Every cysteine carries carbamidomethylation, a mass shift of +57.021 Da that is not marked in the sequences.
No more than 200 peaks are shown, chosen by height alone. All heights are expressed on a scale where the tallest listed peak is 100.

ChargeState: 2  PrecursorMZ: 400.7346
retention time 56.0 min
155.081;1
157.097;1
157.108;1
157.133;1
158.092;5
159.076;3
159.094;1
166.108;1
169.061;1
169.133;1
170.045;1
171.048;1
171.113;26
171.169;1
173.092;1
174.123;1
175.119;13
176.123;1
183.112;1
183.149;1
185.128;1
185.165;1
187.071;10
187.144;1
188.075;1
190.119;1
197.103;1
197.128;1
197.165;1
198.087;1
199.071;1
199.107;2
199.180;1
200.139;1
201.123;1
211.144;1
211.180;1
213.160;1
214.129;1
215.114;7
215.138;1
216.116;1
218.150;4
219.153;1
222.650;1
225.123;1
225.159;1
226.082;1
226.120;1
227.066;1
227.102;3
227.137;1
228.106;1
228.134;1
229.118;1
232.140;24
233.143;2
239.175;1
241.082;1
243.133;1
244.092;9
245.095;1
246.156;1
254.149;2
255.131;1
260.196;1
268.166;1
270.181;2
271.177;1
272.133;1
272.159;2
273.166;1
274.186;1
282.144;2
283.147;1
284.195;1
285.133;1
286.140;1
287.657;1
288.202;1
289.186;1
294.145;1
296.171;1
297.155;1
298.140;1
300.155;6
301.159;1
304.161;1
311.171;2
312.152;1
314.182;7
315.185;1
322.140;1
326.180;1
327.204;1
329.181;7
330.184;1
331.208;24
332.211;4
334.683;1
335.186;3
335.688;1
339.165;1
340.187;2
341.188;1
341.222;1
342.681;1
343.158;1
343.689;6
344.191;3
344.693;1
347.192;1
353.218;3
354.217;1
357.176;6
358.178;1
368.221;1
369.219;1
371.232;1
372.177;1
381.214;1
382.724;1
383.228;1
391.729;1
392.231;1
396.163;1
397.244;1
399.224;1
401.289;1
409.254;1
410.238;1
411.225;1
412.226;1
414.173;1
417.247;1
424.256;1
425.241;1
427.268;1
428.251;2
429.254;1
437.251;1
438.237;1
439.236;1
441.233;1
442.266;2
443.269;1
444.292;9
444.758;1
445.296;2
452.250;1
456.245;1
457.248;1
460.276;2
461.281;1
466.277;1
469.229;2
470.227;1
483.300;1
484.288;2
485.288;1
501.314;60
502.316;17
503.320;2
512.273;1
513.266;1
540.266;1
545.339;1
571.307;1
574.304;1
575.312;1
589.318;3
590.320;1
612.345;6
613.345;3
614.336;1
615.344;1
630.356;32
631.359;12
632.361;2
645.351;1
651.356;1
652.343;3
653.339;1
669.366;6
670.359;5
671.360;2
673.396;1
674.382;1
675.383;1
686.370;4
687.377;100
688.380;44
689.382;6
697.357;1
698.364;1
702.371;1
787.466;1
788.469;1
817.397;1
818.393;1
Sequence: LGEGLVGR, 0.99
Modified residues: none
Molecular formula: C34H61N11O11
Bonds covered: 7 of 7
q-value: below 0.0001
Source protein: phosphoenolpyruvate--protein phosphotransferase (SPO3034, Q5LP18)
Residues: 77-84
Species: Ruegeria pomeroyi
Measured neutral mass: 799.455 Da
Marked peaks: 157.097 [internal VG], 157.108 [y1-H2O], 158.092 [y1-NH3], 159.076 [internal GE-CO], 159.094 [y1-NH3 isotope], 169.061 [internal GE-H2O], 171.113 [b2], 175.119 [y1], 176.123 [y1 isotope], 185.165 [internal LV-CO], 187.071 [internal GE], 188.075 [internal GE isotope], 213.160 [internal LV], 214.129 [y2-H2O], 215.114 [y2-NH3], 216.116 [y2-NH3 isotope], 222.650 [y4^2], 226.082 [internal GEG-H2O], 232.140 [y2], 233.143 [y2 isotope], 244.092 [internal GEG], 245.095 [internal GEG isotope], 270.181 [internal GLV], 272.159 [a3], 282.144 [b3-H2O], 283.147 [b3-H2O isotope], 300.155 [b3], 301.159 [b3 isotope], 314.182 [y3-NH3], 315.185 [y3-NH3 isotope], 327.204 [internal GLVG], 329.181 [a4], 330.184 [a4 isotope], 331.208 [y3], 332.211 [y3 isotope], 335.186 [y7-H2O^2], 335.688 [y7-H2O^2 isotope], 339.165 [b4-H2O], 357.176 [b4], 358.178 [b4 isotope], 391.729 [precursor-H2O^2], 392.231 [precursor-H2O^2 isotope], 399.224 [internal EGLV], 427.268 [y4-NH3], 444.292 [y4], 445.296 [y4 isotope], 452.250 [b5-H2O], 484.288 [y5-NH3], 485.288 [y5-NH3 isotope], 501.314 [y5], 502.316 [y5 isotope], 503.320 [y5 2nd isotope], 612.345 [y6-H2O], 613.345 [y6-H2O isotope], 630.356 [y6], 631.359 [y6 isotope], 632.361 [y6 2nd isotope], 669.366 [y7-H2O], 687.377 [y7], 688.380 [y7 isotope], 689.382 [y7 2nd isotope]
Likely co-fragmented peptide: LPELEAK, 2+, precursor 400.23. Ions: 211.144 [b2], 218.150 [y2], 340.187 [b3], 347.192 [y3], 460.276 [y4], 589.318 [y5], 686.370 [y6]

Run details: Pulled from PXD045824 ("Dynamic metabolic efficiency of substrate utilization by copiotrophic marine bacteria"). Species listed for the study: Alteromonas macleodii and Ruegeria pomeroyi DSS-3. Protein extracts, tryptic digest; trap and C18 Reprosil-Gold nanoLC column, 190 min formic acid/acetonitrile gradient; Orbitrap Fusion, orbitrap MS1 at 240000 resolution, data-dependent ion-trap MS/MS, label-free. The sample: strain: DSS-3; material: cells; medium: acetate. Digested with trypsin. Mass spectrometer used: Orbitrap Fusion.